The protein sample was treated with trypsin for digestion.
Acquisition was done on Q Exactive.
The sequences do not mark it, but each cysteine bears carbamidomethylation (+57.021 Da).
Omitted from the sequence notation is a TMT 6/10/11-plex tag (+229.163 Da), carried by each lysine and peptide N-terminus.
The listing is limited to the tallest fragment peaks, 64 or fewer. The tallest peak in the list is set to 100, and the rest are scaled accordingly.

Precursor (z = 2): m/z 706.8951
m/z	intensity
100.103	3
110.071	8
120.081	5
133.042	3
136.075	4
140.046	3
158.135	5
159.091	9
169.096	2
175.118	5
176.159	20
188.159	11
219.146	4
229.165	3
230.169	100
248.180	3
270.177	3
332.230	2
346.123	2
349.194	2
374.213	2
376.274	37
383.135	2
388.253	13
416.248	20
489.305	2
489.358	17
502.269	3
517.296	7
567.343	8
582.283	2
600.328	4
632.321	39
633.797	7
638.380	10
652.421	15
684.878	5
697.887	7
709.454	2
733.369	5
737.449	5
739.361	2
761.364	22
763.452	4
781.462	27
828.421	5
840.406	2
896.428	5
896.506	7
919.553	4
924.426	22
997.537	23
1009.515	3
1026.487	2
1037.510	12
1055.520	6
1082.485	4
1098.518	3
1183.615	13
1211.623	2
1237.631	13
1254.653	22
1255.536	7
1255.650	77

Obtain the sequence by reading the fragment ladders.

Precursor (2+) at m/z 706.8951: neutral mass 1411.776 Da.

y series, C-terminal residue first, counted from water plus a proton (19.018):
y1 376.274: +357.256 = K(+229.16)
y2 489.358: +113.084 = L/I
y3 652.421: +163.063 = Y
y4 781.462: +129.041 = E
y6 997.537: +216.075 = maybe D + T, or E + S; order not shown
Gap from the last y ion to MH+: 415.25 = W with the terminal +229.16

b ions in order from the N-terminus, measured from a proton (1.007):
b1 416.248: +415.241 = W with the terminal +229.16
b2 517.296: +101.048 = T
b3 632.321: +115.025 = D
b4 761.364: +129.043 = E
b5 924.426: +163.062 = Y
b6 1037.510: +113.084 = L/I
Whole peptide (MH+, less water) minus the last b ion: 357.26 = K(+229.16)

The peptide comes out as WTDEYLK, calculated mass 1411.775 Da. The masses do not tell L from I, so that choice is not read from the ladders.

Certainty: 99%
Assigned peaks: intact tag 230.17; b(3) 632.32; y(1) 376.27; y(4) 781.46; y(6) 997.54; b(4) 761.36; b(5) 924.43; b(1) 416.25; y(2) 489.36; y(3) 652.42; a(1) 388.25; b(6) 1037.51; immonium W 159.09; b(2) 517.30; prec-H2O(2+) 697.89; a(5) 896.43; a(4) 733.37; immonium Y 136.08; y(4)-H2O 763.45; a(6) 1009.52; internal TDE 346.12; a(2) 489.31